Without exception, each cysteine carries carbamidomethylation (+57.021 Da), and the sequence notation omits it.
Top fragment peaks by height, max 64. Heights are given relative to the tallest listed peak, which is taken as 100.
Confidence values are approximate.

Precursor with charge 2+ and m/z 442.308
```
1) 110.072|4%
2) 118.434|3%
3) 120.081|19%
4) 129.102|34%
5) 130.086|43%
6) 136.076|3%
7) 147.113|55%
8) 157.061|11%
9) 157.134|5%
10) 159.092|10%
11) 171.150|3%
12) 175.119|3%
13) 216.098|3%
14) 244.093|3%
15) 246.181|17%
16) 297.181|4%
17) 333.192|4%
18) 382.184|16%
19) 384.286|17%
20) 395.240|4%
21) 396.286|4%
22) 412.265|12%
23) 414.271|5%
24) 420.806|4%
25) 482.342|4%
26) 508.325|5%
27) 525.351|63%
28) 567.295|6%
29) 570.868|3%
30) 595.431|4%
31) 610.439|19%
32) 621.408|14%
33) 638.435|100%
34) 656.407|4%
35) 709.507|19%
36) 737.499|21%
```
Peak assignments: {"y1": 147.113, "y2": 246.181, "b3": 412.265, "b4": 525.351, "b5": 638.435, "b6": 737.499, "y1-H2O": 129.102, "y1-NH3": 130.086, "b3-NH3": 395.240, "b4-NH3": 508.325, "b5-NH3": 621.408, "a5": 610.439, "a6": 709.507}
Assignment: (carb)-RVILLVK
Assignment confidence: 85%
Other possibilities: none
Chemical formula: C41H78N12O9
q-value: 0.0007
Protein: 6-phosphogluconate dehydrogenase, decarboxylating (Pgd, Q9DCD0)
Taxon: Mus musculus
Order not shown by the fragments: R1-I3

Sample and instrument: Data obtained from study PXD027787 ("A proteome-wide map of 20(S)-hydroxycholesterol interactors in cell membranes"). The sample was obtained from Mus musculus. Sample details: strain: NIH3T3; material: cell lysate; extract: biotinylated 20(S)-hydroxycholesterol probe pulldown. Peptides were produced with trypsin as the protease. Fragmentation mode: HCD.